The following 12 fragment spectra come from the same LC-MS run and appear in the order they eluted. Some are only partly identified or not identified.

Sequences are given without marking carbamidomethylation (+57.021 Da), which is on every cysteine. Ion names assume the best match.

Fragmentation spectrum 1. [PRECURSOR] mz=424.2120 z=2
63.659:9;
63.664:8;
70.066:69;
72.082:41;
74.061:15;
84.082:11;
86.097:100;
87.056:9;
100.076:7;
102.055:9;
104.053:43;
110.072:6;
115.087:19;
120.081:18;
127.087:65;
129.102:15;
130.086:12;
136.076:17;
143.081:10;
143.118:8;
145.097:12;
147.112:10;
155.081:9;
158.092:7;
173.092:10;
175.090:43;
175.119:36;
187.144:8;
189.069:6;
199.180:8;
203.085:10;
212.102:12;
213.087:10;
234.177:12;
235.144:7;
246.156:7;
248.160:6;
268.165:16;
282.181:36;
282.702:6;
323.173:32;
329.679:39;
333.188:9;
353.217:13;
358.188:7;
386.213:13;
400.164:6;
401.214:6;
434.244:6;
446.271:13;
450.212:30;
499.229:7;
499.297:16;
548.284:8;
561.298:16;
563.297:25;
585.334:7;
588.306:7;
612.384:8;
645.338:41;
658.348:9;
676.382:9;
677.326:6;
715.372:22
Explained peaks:
ion	m/z
L/I immonium	86.097
P immonium	70.066
M immonium	104.053
y6 2+	329.679
y1	175.119
y7	715.372
y5	561.298
y4	446.271
y3	333.188
y6	658.348
y1-NH3	158.092
y2	246.156
y7 2+	358.188
b2	189.069
Peptide call: MGPDLSAR via the M+1 peak (prob. 99%)
Molecular formula: C34H59N11O12S
Share of listed intensity explained: 34%

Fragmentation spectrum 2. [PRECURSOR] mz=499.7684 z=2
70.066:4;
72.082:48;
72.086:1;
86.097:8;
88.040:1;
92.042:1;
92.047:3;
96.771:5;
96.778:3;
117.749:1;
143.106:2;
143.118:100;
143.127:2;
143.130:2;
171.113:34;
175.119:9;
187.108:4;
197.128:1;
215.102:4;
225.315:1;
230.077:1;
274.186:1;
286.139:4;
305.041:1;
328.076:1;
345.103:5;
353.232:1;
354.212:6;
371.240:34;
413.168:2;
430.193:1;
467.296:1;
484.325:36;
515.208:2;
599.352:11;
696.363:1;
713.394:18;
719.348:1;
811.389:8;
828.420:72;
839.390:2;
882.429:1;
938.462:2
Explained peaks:
ion	m/z
a2	143.118
y7	828.420
V immonium	72.082
y4	484.325
y3	371.240
b2	171.113
y6	713.394
y5	599.352
y1	175.119
L/I immonium	86.097
y7-NH3	811.389
y3-NH3	354.212
int. DND	345.103
b3	286.139
P immonium	70.066
int. VD	215.102
int. VD-CO	187.108
b5	515.208
y4-NH3	467.296
int. DN	230.077
y6-NH3	696.363
D immonium	88.040
int. PV	197.128
y2	274.186
y3-H2O	353.232
Peptide call: AVDNDLPVR (prob. 99%)
Molecular formula: C42H71N13O15
Precursor error: +3.0 ppm
Share of listed intensity explained: 93%

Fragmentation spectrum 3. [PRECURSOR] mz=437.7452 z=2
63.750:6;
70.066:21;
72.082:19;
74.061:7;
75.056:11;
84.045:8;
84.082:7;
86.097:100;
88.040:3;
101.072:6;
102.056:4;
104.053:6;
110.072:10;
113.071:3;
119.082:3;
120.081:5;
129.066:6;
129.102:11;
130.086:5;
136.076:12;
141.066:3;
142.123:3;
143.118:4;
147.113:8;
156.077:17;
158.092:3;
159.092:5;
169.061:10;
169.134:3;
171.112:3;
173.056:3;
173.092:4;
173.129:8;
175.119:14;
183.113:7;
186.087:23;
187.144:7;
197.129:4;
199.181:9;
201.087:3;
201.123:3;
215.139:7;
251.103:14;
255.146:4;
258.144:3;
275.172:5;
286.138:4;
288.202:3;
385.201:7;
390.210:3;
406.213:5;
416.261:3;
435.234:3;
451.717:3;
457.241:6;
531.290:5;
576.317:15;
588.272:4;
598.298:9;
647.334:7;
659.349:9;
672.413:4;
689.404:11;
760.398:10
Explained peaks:
ion	m/z
L/I immonium	86.097
b2	186.087
y6	576.317
y1-H2O	129.102
y7	689.404
b2-NH3	169.061
y1	147.113
Q-NH3 immonium	84.045
K-NH3 immonium	84.082
M immonium	104.053
Q immonium	101.072
y1-NH3	130.086
y4	406.213
y3	275.172
y2-NH3	201.123
a2	158.092
y3-NH3	258.144
Peptide call: GQIGLMGAK (prob. 99%)
Molecular formula: C37H67N11O11S
Precursor error: +1.9 ppm
Share of listed intensity explained: 43%

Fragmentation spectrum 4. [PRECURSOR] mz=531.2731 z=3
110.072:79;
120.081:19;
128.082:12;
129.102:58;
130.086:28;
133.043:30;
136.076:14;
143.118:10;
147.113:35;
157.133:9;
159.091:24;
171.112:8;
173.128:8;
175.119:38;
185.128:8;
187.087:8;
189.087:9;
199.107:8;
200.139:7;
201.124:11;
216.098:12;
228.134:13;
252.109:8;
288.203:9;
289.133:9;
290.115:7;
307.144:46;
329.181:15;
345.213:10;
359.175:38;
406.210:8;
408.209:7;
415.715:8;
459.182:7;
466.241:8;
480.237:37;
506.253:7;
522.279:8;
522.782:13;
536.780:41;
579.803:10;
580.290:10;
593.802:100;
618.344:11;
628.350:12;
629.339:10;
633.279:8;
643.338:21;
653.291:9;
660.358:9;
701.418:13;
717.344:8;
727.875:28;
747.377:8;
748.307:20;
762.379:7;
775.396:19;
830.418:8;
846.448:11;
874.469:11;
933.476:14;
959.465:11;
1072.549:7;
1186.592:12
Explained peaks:
ion	m/z
b10 2+	593.802
H immonium	110.072
y1-H2O	129.102
y2	307.144
b9 2+	536.780
b6 2+	359.175
b8 2+	480.237
y1	147.113
C(cam) immonium	133.043
y12 2+	727.875
y1-NH3	130.086
b11 2+	643.338
int. LN	228.134
b10	1186.592
b8	959.465
y2-H2O	289.133
b7 2+	415.715
int. RPPD	466.241
b2	252.109
b6	717.344
y3	406.210
b7	830.418
b3	408.209
int. LN-CO	200.139
y2-NH3	290.115
b9	1072.549
y6	762.379
Peptide call: HNRPPDLELNVCK (prob. 99%)
Molecular formula: C67H110N22O21S
Precursor error: +2.4 ppm
Share of listed intensity explained: 60%

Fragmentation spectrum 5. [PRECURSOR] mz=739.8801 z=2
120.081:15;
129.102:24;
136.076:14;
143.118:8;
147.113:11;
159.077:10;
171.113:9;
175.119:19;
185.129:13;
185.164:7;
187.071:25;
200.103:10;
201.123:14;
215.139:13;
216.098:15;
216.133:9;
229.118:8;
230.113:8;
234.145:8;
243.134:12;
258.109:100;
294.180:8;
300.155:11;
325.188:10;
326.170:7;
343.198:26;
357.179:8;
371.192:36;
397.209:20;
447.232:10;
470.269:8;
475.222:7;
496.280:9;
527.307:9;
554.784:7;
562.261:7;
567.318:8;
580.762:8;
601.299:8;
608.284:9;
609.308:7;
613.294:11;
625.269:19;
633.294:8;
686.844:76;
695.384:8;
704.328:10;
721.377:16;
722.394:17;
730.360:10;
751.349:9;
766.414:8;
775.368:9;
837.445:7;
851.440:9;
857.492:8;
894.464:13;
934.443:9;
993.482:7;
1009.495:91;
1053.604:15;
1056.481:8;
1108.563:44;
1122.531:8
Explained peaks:
ion	m/z
y1	175.119
y4	447.232
y7	704.328
precursor-NH3 2+	730.360
y8	775.368
y6	633.294
y5	562.261
Peptide call: TSLTEAVAAADSQGR via the M+2 peak (prob. 65%)

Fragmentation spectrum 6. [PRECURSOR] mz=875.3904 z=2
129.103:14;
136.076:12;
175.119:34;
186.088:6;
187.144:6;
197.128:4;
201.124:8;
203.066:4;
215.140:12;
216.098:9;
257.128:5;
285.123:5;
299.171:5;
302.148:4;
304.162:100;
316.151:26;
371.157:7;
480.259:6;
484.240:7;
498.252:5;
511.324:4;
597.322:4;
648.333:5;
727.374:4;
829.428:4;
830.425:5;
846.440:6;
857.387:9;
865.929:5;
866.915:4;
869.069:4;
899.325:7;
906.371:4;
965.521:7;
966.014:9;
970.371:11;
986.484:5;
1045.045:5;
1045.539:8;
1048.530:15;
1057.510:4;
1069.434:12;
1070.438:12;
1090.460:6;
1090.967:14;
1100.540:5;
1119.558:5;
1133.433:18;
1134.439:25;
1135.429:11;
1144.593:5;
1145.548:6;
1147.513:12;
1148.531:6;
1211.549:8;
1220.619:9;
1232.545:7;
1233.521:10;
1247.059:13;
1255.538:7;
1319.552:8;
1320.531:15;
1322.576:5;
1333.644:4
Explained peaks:
ion	m/z
y1	175.119
b3	316.151
y9 13C	1134.439
y9	1133.433
Y immonium	136.076
y9-CH4SO 13C	1070.438
y9-CH4SO	1069.434
y8	970.371
y11	1319.552
y11-CH4SO	1255.538
y7	899.325
b5-H2O	498.252
y8-CH4SO	906.371
b6-H2O	597.322
b2	203.066
Peptide call: SDLLSVYADM[+15.9949]SNTCR via the M+2 peak (prob. 99%)
Molecular formula: C70H114N20O28S2
Share of listed intensity explained: 30%

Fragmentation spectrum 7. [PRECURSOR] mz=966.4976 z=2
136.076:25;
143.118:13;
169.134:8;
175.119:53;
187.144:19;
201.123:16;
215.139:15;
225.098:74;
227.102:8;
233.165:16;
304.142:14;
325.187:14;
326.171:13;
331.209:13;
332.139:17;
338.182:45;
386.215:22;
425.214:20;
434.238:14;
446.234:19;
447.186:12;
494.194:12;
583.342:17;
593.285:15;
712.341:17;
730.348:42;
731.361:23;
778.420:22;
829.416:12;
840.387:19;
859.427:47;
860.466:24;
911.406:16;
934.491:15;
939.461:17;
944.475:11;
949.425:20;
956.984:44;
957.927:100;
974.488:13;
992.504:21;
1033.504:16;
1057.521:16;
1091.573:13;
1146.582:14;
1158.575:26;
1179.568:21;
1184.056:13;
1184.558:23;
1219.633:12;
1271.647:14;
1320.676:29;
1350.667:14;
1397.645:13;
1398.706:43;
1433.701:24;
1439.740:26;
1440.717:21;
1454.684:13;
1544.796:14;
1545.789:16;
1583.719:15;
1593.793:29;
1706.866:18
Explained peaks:
ion	m/z
b2	225.098
b3	338.182
precursor-H2O 2+	956.984
y12	1320.676
y14	1593.793
y9	992.504
b4	425.214
y15	1706.866
b6	712.341
b8	939.461
b5-H2O	593.285
y3	434.238
y10	1091.573
y9-H2O	974.488
y11	1219.633
Peptide call: SHISWTQVETGSAITWK via the M+1 peak (prob. 90%)
Molecular formula: C87H131N23O27
Share of listed intensity explained: 27%

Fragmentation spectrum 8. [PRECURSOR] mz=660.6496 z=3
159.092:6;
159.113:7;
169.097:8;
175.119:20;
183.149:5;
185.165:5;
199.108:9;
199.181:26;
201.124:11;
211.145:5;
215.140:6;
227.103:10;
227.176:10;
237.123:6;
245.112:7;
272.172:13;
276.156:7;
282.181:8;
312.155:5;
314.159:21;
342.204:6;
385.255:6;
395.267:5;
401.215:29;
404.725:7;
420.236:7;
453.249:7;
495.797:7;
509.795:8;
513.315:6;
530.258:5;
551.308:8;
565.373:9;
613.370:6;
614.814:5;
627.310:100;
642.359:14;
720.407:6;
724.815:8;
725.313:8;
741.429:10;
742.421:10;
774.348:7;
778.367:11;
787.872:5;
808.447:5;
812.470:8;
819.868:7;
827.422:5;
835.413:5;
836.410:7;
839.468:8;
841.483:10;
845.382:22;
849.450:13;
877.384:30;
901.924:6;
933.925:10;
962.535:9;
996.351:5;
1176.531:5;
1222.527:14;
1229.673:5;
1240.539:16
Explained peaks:
ion	m/z
y5	627.310
y15 2+	877.384
y3	401.215
a2	199.181
y15-CH4SO 2+	845.382
y5 2+	314.159
y1	175.119
b11	1240.539
b11-H2O	1222.527
int. SI	201.124
b2	227.176
int. PE	227.103
y16 2+	933.925
int. PE-CO	199.108
y14 2+	819.868
b3	342.204
y16-CH4SO 2+	901.924
int. IP-CO	183.149
y4	530.258
y7	827.422
y14-CH4SO 2+	787.872
int. IP	211.145
Peptide call: ILDLM[+15.9949]DAVDESIPEPER plus a sodium ion in place of a proton (+21.982 Da), site not determined (prob. 90%)

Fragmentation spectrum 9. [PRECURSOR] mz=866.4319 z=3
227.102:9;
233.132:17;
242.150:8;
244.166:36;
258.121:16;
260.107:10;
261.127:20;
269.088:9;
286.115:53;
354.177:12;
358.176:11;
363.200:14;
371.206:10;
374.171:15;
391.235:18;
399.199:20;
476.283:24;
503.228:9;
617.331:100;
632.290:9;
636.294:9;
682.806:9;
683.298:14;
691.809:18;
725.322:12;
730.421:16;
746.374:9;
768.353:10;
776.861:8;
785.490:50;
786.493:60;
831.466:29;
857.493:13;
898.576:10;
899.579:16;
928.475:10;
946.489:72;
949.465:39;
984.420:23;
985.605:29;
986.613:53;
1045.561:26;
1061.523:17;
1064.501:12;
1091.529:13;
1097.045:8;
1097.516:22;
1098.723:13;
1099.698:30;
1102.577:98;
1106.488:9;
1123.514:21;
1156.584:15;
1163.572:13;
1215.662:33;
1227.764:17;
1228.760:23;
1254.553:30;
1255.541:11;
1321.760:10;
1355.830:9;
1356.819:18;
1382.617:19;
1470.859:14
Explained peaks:
ion	m/z
y5	617.331
y10	1102.577
y8	946.489
y2	244.166
y11	1215.662
b13	1254.553
y7	831.466
y9	1045.561
b12	1123.514
b14	1382.617
y3	391.235
b14 2+	691.809
y6	730.421
int. PEF	374.171
b14-NH3 2+	683.298
y8-H2O	928.475
b16-NH3 2+	768.353
int. MQ	260.107
b12-NH3	1106.488
int. PE	227.102
b14-H2O 2+	682.806
int. QL	242.150
b16 2+	776.861
Peptide call: EGDVKGSSNAGVMQLGVDTLPEFPK with a sodium ion in place of a proton (+21.982 Da); the site is not settled (prob. 40%)

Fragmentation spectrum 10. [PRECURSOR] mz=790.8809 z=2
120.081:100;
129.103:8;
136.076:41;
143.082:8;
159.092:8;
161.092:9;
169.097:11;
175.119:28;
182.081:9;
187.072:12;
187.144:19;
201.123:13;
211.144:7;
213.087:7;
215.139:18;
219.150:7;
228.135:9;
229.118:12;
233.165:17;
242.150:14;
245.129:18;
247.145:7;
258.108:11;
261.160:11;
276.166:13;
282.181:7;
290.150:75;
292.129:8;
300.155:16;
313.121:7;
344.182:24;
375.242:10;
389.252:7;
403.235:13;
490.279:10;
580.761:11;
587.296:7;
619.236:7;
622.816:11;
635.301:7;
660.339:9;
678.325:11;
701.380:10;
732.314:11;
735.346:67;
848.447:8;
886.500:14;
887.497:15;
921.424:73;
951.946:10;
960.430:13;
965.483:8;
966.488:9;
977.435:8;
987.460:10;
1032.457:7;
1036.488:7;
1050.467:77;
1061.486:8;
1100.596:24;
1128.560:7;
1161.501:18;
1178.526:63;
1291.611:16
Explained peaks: none
Peptide call: none found

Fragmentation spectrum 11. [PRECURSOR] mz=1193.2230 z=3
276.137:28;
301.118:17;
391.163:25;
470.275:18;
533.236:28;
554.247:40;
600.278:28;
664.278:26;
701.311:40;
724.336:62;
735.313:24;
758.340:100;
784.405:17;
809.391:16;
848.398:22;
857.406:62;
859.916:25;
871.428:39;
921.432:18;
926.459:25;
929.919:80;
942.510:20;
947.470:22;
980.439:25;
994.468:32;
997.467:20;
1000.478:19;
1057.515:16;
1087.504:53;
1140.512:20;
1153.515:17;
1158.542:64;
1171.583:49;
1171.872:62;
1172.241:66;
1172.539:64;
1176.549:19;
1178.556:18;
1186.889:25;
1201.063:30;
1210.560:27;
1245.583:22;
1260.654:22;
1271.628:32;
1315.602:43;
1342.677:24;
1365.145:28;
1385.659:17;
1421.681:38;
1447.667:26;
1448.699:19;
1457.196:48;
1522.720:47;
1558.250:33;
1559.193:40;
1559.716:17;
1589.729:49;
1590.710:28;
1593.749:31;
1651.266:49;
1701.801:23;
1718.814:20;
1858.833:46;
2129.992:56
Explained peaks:
ion	m/z
y6	758.340
y7	857.406
y31 2+	1651.266
y28 2+	1522.720
y5	701.311
y29 2+	1558.250
y30 2+	1593.749
b5	533.236
y4	600.278
b2	276.137
precursor-H2O 3+	1186.889
b3	391.163
b32 2+	1701.801
b23-NH3 2+	1178.556
Peptide call: M[+15.9949]KDAAIAIANDRN[+0.9840]GITPGDCSALMSEVGTYFDR via the M+1 peak (prob. 85%); alternatively M[+15.9949]KDAAIAIAN[+0.9840]DRNGITPGDCSALMSEVGTYFDR via the M+1 peak (prob. 5%)
Molecular formula: C149H238N42O54S3
Share of listed intensity explained: 25%

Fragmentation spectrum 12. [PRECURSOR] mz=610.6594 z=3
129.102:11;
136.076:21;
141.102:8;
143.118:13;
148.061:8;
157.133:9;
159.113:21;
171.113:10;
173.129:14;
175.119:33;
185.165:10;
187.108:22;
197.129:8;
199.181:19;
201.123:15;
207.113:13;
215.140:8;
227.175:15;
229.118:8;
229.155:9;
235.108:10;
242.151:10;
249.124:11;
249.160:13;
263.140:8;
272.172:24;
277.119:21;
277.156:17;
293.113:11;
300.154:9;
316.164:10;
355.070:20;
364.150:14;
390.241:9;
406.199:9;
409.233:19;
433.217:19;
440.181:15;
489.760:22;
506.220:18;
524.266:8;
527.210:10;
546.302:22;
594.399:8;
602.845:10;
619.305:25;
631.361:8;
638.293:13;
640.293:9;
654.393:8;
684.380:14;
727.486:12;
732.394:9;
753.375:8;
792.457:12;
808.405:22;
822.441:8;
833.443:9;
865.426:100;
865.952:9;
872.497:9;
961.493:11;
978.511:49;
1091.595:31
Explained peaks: none
Peptide call: unidentified

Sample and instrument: Protein digestion was performed with trypsin. Instrument used: Q Exactive. Fragmentation used: HCD.